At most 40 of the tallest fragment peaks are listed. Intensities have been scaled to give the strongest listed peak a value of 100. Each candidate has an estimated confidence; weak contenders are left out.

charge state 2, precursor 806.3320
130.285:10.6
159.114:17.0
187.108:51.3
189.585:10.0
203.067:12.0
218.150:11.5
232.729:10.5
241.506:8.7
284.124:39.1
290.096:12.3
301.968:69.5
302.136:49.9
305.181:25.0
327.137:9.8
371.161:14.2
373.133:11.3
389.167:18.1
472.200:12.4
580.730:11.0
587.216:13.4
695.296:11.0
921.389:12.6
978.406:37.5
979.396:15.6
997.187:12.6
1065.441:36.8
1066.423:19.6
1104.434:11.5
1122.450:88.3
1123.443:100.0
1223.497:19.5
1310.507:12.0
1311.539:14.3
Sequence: VSDSTGSGDDEEQSAK (prob. 99%)
PTMs: none | Formula: C61H98N18O33 | Mass error: -3.1 ppm | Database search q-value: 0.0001 | Measured neutral mass: 1610.649 Da
What each peak is:
- 159.114: a2
- 187.108: b2
- 203.067: int(SD)
- 218.150: y2
- 284.124: b3-H2O
- 290.096: int(SDS)
- 302.136: b3
- 305.181: y3
- 371.161: b4-H2O
- 389.167: b4
- 472.200: b5-H2O
- 921.389: y8
- 978.406: y9
- 1065.441: y10
- 1104.434: y11-H2O
- 1122.450: y11
- 1223.497: y12

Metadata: The sample comes from Arabidopsis thaliana. The sample: strain: Columbia-0; genotype: wild type. Protein cleavage by trypsin. For these measurements the instrument was Q Exactive HF and fragmentation was done by HCD.